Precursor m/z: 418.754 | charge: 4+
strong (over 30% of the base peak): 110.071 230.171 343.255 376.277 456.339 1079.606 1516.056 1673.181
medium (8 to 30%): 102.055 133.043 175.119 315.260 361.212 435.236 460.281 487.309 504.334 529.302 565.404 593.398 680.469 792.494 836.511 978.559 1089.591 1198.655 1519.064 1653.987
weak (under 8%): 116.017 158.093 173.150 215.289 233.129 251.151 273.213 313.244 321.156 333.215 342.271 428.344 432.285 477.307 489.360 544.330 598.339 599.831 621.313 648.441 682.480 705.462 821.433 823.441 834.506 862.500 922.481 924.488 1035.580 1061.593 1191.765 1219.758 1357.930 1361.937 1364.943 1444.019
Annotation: 175.12 [y1 +R], 435.24 [y3 +PY], 792.49 [y4 +K[+229.1629]], 978.56 [y6 +GE], 1079.61 [y7 +T], 343.26 [b1 +[+229.1629]-I], 456.34 [b2 +I], 593.40 [b3 +H], 158.09 [y1-NH3], 321.16 [y2-NH3], 1061.59 [y7-H2O], 1198.66 [y8-H2O], 599.83 [y8-H2O^2], 862.50 [b6-H2O], 1219.76 [b7-H2O], 315.26 [a1], 428.34 [a2], 565.40 [a3], 251.15 [internal IH], 487.31 [internal EK[+229.1629]], 544.33 [internal GEK[+229.1629]], 102.06 [immonium E], 110.07 [immonium H], 230.17 [tag ion]
Hits: {"[+229.1629]-IIHTGEK[+229.1629]PYR": "50%", "[+229.1629]-ILHTGEK[+229.1629]PYR": "50%"}
The sequence fits with Ile and with Leu.

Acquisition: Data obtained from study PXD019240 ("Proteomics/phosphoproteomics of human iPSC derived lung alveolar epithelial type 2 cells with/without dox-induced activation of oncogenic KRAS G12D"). Species: Homo sapiens. Sample conditions: strain: iPSC line with NKX2-1 GFP and SFTPC tdTomato reporters; material: iPSC-derived alveolar epithelial type 2 cells; genotype: doxycycline-inducible KRAS G12D in AAVS1; extract: whole proteome; tmt mix: doxycycline vs vehicle. Proteins were subjected to digestion with trypsin. Recorded on Q Exactive HF-X. The peak lists were processed by MaxQuant, which moves fragments of known charge to their 1+ m/z.